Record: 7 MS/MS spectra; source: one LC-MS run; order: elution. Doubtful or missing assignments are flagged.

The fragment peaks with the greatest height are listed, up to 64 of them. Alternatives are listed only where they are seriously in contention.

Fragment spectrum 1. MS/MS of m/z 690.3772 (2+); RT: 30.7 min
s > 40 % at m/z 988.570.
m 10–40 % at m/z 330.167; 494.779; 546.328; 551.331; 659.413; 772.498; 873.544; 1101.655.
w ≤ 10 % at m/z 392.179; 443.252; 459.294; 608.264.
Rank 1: YDLN(deam)TIISSKPK
P(correct): 0.99
Alternative assignments: -
Peak labels: 988.570 (y9), 659.413 (y6), 1101.655 (y10), 772.498 (y7), 546.328 (y5), 873.544 (y8), 551.331 (y10++), 330.167 (int LN(deam)T), 443.252 (int LN(deam)TI), 392.179 (b3), 459.294 (y4), 608.264 (b5)

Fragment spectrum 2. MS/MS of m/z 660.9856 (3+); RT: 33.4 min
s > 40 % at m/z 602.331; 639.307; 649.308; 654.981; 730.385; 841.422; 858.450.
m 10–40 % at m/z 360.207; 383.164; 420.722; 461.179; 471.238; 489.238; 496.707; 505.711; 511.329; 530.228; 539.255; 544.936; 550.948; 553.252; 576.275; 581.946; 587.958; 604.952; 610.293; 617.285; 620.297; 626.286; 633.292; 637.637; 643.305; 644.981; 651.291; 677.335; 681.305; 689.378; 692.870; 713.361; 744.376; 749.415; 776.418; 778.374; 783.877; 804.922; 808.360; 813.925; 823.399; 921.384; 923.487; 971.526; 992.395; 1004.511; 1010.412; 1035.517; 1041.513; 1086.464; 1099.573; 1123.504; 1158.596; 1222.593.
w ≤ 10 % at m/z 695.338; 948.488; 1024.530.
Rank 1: NSEELREGAIQQLENAR plus an aluminium ion in place of three protons (+23.958 Da), site not determined
P(correct): 0.90
Alternative assignments: -
Peak labels: 654.981 (precursor-H2O+++), 730.385 (y6), 858.450 (y7), 602.331 (y5), 841.422 (y7-NH3), 489.238 (y4), 713.361 (y6-NH3), 1010.412 (b9), 813.925 (y14++), 749.415 (y13++), 992.395 (b9-H2O), 617.285 (b11-H2O++), 692.870 (y12++), 420.722 (y7-H2O++), 626.286 (b11++), 496.707 (b9-H2O++), 1123.504 (b10), 471.238 (y4-H2O), 804.922 (y14-H2O++), 971.526 (y8), 505.711 (b9++), 461.179 (b8-H2O++), 553.252 (b10-H2O++), 681.305 (b12-H2O++), 1099.573 (y10)

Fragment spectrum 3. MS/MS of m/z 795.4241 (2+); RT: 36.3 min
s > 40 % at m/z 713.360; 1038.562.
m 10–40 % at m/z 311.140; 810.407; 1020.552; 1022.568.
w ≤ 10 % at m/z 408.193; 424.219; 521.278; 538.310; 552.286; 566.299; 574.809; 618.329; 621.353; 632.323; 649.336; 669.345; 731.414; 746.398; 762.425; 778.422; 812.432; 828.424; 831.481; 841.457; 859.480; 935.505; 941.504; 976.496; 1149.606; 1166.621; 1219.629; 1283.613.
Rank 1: FYLQPLPP(ox)TEAAAR
P(correct): 0.60
Alternative assignments: FYLQPLP(ox)PTEAAAR [0.10]
The doubt is over which residue is modified.
Peak labels (top candidate): 713.360 (y7-H2O), 1038.562 (y10), 1020.552 (y10-H2O), 810.407 (y8-H2O), 311.140 (b2), 828.424 (y8), 649.336 (b5), 424.219 (b3), 859.480 (b7), 1149.606 (y11-NH3), 552.286 (b4), 1166.621 (y11), 618.329 (y6), 762.425 (b6), 574.809 (y11-H2O++), 941.504 (y9), 841.457 (b7-H2O), 831.481 (a7)

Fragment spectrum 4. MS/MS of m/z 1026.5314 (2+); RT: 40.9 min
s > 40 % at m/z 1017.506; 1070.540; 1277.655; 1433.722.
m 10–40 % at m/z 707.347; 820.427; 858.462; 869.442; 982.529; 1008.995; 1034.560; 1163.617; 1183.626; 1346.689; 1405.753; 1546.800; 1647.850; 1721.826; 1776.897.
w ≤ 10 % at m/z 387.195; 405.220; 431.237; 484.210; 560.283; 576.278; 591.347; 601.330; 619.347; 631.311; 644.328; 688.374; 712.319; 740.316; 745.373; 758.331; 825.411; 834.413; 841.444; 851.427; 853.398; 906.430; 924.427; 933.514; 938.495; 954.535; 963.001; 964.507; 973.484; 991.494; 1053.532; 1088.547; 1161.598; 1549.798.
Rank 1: KFETLSYLPDLTD(-h2o)SELAK
P(correct): 0.60
Alternative assignments: KFETLSYLPDLTDS(-h2o)ELAK [0.20]; KFETLSYLPDLTDSE(-h2o)LAK [0.05]
The doubt is over which residue is modified.
Peak labels (top candidate): 1070.540 (y10), 1433.722 (y13), 1183.626 (y11), 982.529 (b8), 1346.689 (y12), 1776.897 (y16), 1546.800 (y14), 869.442 (b7), 1647.850 (y15), 1721.826 (b15), 858.462 (y8), 619.347 (b5), 841.444 (a7), 964.507 (b8-H2O), 851.427 (b7-H2O), 405.220 (b3), 745.373 (y7), 954.535 (a8), 601.330 (b5-H2O), 688.374 (b6-H2O), 973.484 (y9), 644.328 (y6)

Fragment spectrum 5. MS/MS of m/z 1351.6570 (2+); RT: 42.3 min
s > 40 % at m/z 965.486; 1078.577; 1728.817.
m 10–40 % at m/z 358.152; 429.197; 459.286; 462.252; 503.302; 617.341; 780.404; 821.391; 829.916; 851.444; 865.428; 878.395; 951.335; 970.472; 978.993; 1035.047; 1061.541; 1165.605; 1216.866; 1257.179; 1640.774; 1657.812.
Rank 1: (cam)-FAKVNYANISTNNYALDEVEEVAA
P(correct): 0.35
Alternative assignments: -
Peak labels: 1078.577 (b9), 965.486 (b8), 1728.817 (b15), 851.444 (b7), 1640.774 (b14-NH3), 1657.812 (b14), 1165.605 (b10), 780.404 (b6), 1061.541 (b9-NH3), 617.341 (b5), 429.197 (int ALDE), 970.472 (b17-NH3++), 978.993 (b17++), 503.302 (b4)

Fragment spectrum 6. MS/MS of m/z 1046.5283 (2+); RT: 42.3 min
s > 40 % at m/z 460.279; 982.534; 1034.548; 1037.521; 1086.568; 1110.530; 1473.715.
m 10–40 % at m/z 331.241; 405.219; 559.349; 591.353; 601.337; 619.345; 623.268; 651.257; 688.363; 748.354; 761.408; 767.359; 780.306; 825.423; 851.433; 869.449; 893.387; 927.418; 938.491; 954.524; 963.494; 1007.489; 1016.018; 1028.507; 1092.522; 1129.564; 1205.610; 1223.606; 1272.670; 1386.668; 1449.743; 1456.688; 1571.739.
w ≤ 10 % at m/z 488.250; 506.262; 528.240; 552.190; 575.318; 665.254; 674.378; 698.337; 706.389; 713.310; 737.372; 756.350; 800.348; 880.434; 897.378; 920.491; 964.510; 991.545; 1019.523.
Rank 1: KFETLSYLPDLSDVELAK + an aluminium ion in place of three protons (+23.958 Da) (site open)
P(correct): 0.90
Alternative assignments: -
Peak labels: 1110.530 (y10), 460.279 (y4), 982.534 (b8), 1473.715 (y13), 1037.521 (precursor-H2O++), 331.241 (y3), 1223.606 (y11), 869.449 (b7), 559.349 (y5), 619.345 (b5), 651.257 (int PD(al)LSDV), 1092.522 (y10-H2O), 761.408 (y7), 1386.668 (y12), 767.359 (b13++), 1205.610 (y11-H2O), 1456.688 (y13-NH3), 688.363 (b6-H2O), 405.219 (b3), 851.433 (b7-H2O), 601.337 (b5-H2O), 591.353 (a5), 506.262 (b4), 964.510 (b8-H2O), 706.389 (b6), 674.378 (y6), 552.190 (int PD(al)LSD), 737.372 (y13++), 488.250 (b4-H2O)

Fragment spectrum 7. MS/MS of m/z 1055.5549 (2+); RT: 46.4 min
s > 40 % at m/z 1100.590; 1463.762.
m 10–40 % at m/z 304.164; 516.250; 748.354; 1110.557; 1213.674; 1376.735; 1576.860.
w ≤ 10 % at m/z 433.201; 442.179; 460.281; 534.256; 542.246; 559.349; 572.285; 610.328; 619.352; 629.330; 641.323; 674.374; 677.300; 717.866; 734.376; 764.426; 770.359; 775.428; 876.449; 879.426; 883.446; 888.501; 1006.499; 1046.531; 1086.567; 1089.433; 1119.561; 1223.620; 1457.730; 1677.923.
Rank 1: K(fo)FETLSYLPDLTDVELAK
P(correct): 0.85
Alternative assignments: -
Peak labels: 1100.590 (y10), 1463.762 (y13), 1213.674 (y11), 1376.735 (y12), 1576.860 (y14), 516.250 (b4-H2O), 304.164 (b2), 1677.923 (y15), 460.281 (y4), 433.201 (b3), 1046.531 (precursor-H2O++), 559.349 (y5), 534.256 (b4), 542.246 (int PDLTD), 629.330 (b5-H2O), 674.374 (y6), 775.428 (y7), 734.376 (b6), 888.501 (y8), 879.426 (b7-H2O)

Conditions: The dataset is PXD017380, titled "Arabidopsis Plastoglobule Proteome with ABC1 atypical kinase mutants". Taxon: Arabidopsis thaliana. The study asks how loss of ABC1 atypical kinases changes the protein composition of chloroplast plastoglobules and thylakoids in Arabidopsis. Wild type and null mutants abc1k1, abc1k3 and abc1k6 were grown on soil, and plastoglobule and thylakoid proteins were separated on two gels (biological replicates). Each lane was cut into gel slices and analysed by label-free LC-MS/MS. Experimental condition: strain: Col-0; time: 2.5 weeks growth; medium: soil, 16 hour photoperiod. Protein cleavage by trypsin. The instrument used was Q Exactive.